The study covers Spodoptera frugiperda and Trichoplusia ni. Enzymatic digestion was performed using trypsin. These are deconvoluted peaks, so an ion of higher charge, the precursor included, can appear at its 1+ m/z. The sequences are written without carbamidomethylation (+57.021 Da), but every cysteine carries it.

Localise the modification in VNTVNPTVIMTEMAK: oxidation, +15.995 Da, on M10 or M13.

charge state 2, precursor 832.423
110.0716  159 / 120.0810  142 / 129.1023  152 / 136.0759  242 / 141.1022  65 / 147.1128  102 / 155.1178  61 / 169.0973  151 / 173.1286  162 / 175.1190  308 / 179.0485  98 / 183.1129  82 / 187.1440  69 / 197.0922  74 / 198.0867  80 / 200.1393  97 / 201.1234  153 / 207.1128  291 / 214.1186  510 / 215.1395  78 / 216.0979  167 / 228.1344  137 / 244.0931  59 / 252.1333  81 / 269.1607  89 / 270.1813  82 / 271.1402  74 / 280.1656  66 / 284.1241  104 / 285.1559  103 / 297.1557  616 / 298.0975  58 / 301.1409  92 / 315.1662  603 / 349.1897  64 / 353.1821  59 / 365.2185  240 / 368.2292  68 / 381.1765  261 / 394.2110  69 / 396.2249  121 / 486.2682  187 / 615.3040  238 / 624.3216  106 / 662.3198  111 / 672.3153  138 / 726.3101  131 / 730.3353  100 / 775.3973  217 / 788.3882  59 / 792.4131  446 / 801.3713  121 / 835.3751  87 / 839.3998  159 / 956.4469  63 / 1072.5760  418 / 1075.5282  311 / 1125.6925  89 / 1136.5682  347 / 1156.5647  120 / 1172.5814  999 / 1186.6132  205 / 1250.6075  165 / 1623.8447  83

The modified residue is M10: VNTVNPTVIM[+15.9949]TEMAK. Localization to M10 is in line with y3 at 349.1897 and b11 at 1186.6132; localization to M13 is not.

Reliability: high, 95%
Peak assignments: [(129.1023, "y1-H2O"), (147.1128, "y1"), (197.0922, "b2-NH3"), (200.1393, "y2-H2O"), (201.1234, "y2-NH3"), (214.1186, "b2"), (297.1557, "b3-H2O"), (315.1662, "b3"), (349.1897, "y3"), (396.2249, "b4-H2O"), (662.3198, "y6-CH4SO"), (726.3101, "y6"), (775.3973, "y7-CH4SO"), (839.3998, "y7"), (1072.5760, "y10-CH4SO"), (1136.5682, "y10"), (1186.6132, "b11"), (1250.6075, "y11")]